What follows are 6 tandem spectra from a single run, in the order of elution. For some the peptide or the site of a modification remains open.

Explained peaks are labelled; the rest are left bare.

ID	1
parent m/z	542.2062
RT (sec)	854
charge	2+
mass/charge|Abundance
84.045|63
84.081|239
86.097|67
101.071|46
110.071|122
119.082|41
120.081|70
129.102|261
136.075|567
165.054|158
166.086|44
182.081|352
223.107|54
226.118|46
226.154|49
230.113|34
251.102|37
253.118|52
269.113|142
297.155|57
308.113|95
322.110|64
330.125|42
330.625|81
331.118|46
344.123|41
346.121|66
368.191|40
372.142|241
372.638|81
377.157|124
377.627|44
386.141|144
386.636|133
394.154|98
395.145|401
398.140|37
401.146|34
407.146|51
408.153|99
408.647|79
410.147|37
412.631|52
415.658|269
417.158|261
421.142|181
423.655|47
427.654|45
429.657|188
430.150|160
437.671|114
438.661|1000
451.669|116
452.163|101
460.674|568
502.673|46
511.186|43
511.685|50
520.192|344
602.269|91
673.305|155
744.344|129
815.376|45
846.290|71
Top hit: unknown
Neutral mass: 1082.398 Da

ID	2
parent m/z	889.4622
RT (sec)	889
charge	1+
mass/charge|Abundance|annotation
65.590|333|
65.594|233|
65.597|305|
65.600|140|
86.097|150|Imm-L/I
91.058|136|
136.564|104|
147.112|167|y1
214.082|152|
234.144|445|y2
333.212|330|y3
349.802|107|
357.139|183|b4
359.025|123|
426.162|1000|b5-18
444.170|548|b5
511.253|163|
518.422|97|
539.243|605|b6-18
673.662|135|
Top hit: (pyro)-QTSGSLVSK (99%)
Intensity explained: 63% | Source protein: CDKN2A-interacting protein (CDKN2AIP, Q9NXV6) | Position in protein: 378-386 | Neutral mass: 888.455 Da | Residues whose order the peaks leave open: Q1-G4

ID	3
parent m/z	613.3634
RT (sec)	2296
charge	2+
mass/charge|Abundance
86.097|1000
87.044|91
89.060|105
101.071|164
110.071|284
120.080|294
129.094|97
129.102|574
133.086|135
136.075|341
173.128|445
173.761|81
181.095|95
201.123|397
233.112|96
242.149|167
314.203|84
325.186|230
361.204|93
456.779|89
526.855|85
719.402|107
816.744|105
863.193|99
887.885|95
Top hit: unknown
Neutral mass: 1224.712 Da

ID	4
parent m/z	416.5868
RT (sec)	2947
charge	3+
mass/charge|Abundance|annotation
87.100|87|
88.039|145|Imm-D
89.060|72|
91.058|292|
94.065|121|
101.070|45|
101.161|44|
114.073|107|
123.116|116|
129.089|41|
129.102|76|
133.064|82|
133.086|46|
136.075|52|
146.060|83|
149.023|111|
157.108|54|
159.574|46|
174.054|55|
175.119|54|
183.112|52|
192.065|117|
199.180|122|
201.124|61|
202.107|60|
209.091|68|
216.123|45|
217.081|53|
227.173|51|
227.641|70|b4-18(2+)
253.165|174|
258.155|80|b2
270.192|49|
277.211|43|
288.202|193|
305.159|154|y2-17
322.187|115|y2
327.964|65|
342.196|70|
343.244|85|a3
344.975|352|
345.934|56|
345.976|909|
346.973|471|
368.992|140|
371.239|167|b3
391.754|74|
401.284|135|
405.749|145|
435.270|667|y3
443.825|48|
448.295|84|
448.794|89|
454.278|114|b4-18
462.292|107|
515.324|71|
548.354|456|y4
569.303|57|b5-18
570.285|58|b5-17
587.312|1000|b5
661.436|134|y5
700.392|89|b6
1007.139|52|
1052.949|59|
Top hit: RTLTDLLLRF (98%)
Intensity explained: 38% | Source protein: Wolframin (WFS1, O76024) | Position in protein: 375-384 | Neutral mass: 1246.739 Da | Residues whose order the peaks leave open: R1-T2, T4-D5, R9-F10

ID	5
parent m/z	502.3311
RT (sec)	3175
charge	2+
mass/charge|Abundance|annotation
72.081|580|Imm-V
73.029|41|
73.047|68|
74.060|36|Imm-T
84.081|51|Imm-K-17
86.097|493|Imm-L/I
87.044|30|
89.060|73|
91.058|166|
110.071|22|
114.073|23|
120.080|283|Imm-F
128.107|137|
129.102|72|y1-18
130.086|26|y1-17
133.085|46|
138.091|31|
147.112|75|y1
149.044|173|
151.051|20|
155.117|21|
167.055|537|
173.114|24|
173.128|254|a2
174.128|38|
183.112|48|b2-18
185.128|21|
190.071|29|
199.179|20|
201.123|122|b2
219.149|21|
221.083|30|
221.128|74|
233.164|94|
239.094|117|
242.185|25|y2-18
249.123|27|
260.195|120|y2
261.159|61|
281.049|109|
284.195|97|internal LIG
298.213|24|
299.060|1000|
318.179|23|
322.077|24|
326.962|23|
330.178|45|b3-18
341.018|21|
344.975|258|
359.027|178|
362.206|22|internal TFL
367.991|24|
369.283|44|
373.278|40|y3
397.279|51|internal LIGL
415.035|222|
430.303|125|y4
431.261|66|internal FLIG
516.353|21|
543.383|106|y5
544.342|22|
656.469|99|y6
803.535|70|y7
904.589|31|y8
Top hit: VTFLIGLLK (99%)
Intensity explained: 43% | Source protein: Integrin beta-8 (ITGB8, P26012) | Position in protein: 692-700 | Neutral mass: 1002.648 Da | Residues whose order the peaks leave open: none

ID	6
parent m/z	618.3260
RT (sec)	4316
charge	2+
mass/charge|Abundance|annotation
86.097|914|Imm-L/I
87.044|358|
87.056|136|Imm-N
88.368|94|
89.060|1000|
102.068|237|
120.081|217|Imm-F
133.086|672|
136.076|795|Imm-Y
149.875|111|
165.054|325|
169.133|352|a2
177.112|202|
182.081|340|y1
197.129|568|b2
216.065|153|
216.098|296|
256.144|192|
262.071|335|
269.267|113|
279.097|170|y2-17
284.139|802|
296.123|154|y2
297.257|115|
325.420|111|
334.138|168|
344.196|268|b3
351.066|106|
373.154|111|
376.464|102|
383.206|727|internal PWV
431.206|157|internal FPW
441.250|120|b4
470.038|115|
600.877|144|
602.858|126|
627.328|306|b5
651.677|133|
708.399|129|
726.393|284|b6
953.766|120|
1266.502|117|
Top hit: PVFPWVLTNY (50%); PVFPWVITNY (50%)
Neutral mass: 1234.637 Da

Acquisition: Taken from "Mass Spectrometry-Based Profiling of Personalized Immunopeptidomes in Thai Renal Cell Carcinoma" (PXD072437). Taxon: Homo sapiens. Experimental condition: material: kidney tumour tissue; clinical group: renal cell carcinoma; extract: HLA class I immunopeptides (W6/32 immunoprecipitation); fraction: 10. The peptides were measured without protease digestion. Spectra were acquired on Q Exactive HF.